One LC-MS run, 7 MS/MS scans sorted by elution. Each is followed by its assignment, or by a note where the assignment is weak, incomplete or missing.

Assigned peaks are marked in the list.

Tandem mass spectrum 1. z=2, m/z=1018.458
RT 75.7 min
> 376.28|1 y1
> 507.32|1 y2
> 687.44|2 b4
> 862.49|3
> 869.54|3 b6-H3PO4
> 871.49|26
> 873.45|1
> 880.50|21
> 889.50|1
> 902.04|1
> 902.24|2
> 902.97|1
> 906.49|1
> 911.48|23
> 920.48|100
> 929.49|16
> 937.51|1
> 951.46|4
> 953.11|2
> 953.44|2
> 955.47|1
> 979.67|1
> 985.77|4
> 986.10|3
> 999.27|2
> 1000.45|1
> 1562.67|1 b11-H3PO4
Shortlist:
1. [TMT6plex]-TLSRS[Phospho]LS[Phospho]NNS[Phospho]MK[TMT6plex] (prob. 75%)
2. none of these (prob. 25%)
Precursor neutral mass: 2034.901 Da

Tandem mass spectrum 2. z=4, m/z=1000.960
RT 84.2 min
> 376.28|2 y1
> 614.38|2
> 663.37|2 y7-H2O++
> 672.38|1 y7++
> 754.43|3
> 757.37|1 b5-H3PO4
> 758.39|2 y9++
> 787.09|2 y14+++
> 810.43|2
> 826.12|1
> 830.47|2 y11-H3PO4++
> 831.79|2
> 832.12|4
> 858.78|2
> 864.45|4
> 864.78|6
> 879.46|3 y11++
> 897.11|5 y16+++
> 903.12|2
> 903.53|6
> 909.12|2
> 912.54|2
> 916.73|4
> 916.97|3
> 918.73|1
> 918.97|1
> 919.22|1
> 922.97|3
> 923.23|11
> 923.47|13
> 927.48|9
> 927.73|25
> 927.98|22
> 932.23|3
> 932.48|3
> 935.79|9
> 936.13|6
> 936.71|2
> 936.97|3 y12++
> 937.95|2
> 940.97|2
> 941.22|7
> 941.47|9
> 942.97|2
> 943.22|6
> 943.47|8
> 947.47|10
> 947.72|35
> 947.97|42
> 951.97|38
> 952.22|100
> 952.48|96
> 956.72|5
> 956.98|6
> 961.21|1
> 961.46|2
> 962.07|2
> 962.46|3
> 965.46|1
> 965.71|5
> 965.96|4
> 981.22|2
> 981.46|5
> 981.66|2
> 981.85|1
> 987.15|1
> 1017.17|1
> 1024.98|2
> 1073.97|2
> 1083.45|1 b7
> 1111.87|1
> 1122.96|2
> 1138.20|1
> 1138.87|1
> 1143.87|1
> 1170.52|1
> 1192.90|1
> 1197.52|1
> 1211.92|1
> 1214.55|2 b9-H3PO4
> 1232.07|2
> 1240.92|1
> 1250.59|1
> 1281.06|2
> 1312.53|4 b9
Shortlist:
1. [TMT6plex]-NENTS[Phospho]EVNDYS[Phospho]K[TMT6plex]EDIEGDENLK[TMT6plex]SS[Phospho]K[TMT6plex] (prob. 25%)
2. [TMT6plex]-NENTS[Phospho]EVNDYS[Phospho]K[TMT6plex]EDIEGDENLK[TMT6plex]S[Phospho]SK[TMT6plex] (prob. 20%)
3. [TMT6plex]-NENT[Phospho]SEVNDYS[Phospho]K[TMT6plex]EDIEGDENLK[TMT6plex]SS[Phospho]K[TMT6plex] (prob. 15%)
4. [TMT6plex]-NENT[Phospho]SEVNDYS[Phospho]K[TMT6plex]EDIEGDENLK[TMT6plex]S[Phospho]SK[TMT6plex] (prob. 10%)
5. none of these (prob. 30%)
Precursor neutral mass: 3999.811 Da

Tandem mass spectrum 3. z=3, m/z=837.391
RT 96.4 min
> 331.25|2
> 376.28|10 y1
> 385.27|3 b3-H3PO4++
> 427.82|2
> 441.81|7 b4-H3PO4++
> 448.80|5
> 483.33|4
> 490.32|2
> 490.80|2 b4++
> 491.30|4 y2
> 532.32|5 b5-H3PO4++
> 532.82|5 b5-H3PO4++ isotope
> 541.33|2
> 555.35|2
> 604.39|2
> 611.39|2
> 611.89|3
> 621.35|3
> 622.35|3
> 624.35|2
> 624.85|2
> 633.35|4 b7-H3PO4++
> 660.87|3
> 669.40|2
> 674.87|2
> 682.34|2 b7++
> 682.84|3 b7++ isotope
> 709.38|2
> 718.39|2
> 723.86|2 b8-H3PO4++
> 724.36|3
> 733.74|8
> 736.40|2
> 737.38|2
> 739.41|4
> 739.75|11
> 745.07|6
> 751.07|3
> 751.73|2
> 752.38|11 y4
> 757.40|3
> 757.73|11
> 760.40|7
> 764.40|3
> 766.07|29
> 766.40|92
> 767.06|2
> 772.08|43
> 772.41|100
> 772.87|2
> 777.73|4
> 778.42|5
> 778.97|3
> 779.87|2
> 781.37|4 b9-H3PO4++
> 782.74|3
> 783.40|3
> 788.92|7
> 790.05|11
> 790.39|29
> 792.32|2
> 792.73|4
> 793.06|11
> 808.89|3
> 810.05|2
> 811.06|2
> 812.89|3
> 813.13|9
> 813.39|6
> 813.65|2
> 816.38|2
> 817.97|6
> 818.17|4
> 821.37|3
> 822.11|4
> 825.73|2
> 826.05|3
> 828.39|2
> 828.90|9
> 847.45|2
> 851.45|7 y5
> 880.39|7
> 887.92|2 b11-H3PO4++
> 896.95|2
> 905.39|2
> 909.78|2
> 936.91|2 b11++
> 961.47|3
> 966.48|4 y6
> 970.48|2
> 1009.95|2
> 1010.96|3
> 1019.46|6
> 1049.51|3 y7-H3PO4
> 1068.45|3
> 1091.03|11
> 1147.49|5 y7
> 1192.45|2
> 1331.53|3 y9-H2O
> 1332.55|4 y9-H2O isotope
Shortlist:
1. [TMT6plex]-K[TMT6plex]LS[Phospho]LT[Phospho]SDT[Phospho]DVNM[Oxidation]DK[TMT6plex] (prob. 50%)
2. [TMT6plex]-K[TMT6plex]LS[Phospho]LTS[Phospho]DT[Phospho]DVNM[Oxidation]DK[TMT6plex] (prob. 40%)
Protein match: Intron-binding protein aquarius, putative (PF3D7_1352700, Q8IDH3); Location: 812-825; Precursor neutral mass: 2509.151 Da

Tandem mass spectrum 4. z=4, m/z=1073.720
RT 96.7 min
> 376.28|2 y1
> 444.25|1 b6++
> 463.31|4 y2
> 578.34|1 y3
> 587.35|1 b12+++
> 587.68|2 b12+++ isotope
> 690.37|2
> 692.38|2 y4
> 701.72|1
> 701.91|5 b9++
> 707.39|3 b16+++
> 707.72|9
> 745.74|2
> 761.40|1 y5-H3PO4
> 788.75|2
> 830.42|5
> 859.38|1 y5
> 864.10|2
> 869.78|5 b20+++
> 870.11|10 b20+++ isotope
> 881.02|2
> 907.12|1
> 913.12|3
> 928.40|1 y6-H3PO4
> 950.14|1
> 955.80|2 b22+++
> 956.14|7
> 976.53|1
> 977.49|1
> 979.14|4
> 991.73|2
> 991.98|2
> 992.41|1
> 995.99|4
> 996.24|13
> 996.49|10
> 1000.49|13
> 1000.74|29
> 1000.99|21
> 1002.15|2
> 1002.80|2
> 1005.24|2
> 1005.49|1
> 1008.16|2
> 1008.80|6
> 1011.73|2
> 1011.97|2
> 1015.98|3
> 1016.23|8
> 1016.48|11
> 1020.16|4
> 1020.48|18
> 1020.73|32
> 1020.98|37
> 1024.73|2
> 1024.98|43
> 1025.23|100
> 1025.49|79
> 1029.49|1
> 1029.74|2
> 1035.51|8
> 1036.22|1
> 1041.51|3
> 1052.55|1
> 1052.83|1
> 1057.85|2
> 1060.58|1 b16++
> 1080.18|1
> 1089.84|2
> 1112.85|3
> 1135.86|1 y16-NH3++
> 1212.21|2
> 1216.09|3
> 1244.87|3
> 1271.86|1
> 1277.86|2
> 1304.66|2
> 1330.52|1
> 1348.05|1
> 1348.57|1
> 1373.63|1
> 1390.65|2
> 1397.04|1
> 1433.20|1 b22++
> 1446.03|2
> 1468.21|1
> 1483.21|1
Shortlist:
1. [TMT6plex]-SRQGTQASK[TMT6plex]PFLSSADNEEDEES[Phospho]SFS[Phospho]S[Phospho]NDSK[TMT6plex] (prob. 40%)
2. [TMT6plex]-SRQGTQASK[TMT6plex]PFLSSADNEEDEESS[Phospho]FS[Phospho]S[Phospho]NDSK[TMT6plex] (prob. 30%)
3. [TMT6plex]-SRQGTQASK[TMT6plex]PFLSSADNEEDEES[Phospho]S[Phospho]FSS[Phospho]NDSK[TMT6plex] (prob. 15%)
4. none of these (prob. 15%)
Protein match: Glideosome-associated protein 40, putative (PF3D7_0515700, Q8I3V1); Location: 347-377; Precursor neutral mass: 4290.851 Da

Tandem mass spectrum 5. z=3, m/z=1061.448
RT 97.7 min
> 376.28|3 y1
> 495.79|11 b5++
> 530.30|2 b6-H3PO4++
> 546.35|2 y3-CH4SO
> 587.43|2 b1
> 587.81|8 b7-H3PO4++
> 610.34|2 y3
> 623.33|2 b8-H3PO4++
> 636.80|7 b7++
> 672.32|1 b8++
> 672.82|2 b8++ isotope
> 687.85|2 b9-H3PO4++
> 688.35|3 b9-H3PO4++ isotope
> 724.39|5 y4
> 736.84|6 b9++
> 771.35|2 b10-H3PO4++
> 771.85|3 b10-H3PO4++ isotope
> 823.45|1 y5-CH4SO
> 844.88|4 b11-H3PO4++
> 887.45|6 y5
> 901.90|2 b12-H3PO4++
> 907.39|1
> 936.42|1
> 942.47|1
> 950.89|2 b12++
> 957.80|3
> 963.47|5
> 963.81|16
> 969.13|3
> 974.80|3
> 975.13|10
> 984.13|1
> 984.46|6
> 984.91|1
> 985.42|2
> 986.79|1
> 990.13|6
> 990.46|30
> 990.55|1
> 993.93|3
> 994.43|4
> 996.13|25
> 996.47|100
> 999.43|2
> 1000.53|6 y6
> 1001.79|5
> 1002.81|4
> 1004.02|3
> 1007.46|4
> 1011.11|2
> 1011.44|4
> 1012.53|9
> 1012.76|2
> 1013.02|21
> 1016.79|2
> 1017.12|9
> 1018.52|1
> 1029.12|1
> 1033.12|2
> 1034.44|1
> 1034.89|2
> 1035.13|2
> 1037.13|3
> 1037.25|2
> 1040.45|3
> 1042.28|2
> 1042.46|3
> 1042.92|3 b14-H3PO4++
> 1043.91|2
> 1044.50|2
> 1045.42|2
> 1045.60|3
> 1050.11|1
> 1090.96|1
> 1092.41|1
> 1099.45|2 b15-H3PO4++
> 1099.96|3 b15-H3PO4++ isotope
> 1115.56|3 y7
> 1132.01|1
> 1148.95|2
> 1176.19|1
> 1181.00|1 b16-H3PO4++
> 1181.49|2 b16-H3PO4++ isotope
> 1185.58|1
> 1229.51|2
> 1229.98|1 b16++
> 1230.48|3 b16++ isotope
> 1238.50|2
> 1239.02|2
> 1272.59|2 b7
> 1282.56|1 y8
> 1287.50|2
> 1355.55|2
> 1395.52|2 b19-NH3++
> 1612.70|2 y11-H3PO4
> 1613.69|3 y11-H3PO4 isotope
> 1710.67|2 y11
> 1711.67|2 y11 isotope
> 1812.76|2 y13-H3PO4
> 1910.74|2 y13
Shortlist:
1. [TMT6plex]-K[TMT6plex]SSNDS[Phospho]DAES[Phospho]FNS[Phospho]DLYNSM[Oxidation]K[TMT6plex] (prob. 90%)
Intensity explained: 26%; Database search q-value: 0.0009; Protein match: Uncharacterized protein (PF3D7_1466800, Q8IKG9); Location: 596-615; Precursor neutral mass: 3181.322 Da

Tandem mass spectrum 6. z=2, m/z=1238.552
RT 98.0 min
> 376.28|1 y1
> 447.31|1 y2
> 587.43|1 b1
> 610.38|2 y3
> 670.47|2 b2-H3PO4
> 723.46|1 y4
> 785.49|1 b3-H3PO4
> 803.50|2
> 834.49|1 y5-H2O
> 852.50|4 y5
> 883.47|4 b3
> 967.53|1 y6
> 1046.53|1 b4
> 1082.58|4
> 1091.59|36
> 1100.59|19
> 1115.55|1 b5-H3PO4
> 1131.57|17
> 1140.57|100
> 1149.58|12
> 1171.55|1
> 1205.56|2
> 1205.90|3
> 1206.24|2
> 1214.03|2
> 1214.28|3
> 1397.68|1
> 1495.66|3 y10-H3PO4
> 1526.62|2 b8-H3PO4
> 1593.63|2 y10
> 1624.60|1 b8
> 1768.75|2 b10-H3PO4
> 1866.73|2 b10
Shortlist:
1. [TMT6plex]-K[TMT6plex]T[Phospho]DYS[Phospho]S[Phospho]EDEIYAK[TMT6plex] (prob. 90%)
Intensity explained: 14%; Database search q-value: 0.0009; Protein match: Uncharacterized protein (PF3D7_0704300, A0A143ZVW7); Location: 208-220; Precursor neutral mass: 2475.089 Da

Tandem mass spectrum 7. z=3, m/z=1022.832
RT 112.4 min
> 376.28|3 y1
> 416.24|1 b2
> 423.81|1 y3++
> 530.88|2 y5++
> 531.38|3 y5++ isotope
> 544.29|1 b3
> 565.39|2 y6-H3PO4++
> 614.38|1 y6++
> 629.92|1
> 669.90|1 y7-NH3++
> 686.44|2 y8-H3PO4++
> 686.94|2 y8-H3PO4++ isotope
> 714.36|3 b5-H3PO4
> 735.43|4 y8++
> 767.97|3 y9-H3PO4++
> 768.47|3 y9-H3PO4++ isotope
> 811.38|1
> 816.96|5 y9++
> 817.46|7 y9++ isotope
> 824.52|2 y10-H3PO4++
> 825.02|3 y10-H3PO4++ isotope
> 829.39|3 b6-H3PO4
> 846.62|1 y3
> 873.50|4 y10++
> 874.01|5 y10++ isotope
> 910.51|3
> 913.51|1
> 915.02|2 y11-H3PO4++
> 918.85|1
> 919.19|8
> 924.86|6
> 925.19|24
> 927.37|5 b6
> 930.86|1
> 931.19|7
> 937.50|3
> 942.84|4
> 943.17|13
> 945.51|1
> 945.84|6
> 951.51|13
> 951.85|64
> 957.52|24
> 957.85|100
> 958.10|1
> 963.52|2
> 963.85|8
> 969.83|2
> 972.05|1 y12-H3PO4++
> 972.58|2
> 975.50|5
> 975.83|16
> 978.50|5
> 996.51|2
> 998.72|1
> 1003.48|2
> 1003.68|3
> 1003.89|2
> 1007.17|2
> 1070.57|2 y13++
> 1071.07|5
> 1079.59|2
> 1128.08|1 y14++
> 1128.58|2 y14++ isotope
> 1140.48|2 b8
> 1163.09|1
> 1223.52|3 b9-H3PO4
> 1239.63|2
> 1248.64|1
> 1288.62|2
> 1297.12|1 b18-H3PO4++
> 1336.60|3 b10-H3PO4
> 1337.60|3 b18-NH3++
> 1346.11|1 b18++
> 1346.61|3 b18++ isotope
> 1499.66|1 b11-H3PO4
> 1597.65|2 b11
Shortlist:
1. [TMT6plex]-GEQTS[Phospho]DVNT[Phospho]LYNQS[Phospho]TILK[TMT6plex]K[TMT6plex] (prob. 55%)
2. [TMT6plex]-GEQT[Phospho]SDVNT[Phospho]LYNQS[Phospho]TILK[TMT6plex]K[TMT6plex] (prob. 35%)
Protein match: Uncharacterized protein (PF3D7_1327300, A0A5K1K8E0); Location: 1654-1672; Precursor neutral mass: 3065.474 Da

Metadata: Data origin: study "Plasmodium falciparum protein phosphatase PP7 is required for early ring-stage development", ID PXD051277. The sample was taken from Plasmodium falciparum 3D7. Recorded for this sample: strain: 3D7 DiCre PP7-HA:loxP; material: schizonts (saponin-lysed parasite pellet); medium: RPMI 1640 with Albumax II in human erythrocytes; extract: SMOAC phosphopeptide enrichment, basic reversed-phase fractionation; tmt channels: vehicle (DMSO) vs rapamycin-induced PP7 disruption, 5 each; fraction: fraction 4. Proteins were subjected to digestion with trypsin. Tandem mass spectra were obtained on Orbitrap Eclipse by means of CID fragmentation.